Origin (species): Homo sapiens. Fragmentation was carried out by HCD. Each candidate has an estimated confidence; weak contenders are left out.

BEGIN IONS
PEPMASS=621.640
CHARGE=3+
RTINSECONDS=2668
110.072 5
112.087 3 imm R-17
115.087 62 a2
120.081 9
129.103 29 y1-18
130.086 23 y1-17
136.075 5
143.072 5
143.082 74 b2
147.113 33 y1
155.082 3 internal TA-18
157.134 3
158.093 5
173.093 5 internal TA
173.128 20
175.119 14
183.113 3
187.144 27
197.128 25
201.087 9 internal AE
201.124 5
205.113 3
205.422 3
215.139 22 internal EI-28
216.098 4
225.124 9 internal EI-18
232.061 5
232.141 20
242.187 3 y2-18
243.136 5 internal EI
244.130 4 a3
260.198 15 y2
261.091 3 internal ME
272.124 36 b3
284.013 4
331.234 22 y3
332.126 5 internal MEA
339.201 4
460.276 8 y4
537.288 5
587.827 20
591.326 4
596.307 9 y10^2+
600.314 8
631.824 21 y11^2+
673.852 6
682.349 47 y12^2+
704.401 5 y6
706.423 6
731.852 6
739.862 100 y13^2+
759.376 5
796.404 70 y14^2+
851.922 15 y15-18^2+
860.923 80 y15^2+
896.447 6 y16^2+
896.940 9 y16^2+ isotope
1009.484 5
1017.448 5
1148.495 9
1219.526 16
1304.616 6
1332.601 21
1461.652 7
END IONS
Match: AAEIDTASRDELMEALK
Match probability: 90%
PTMs: none
Formula: C77H131N21O30S
Backbone bonds with an ion: 12 of 16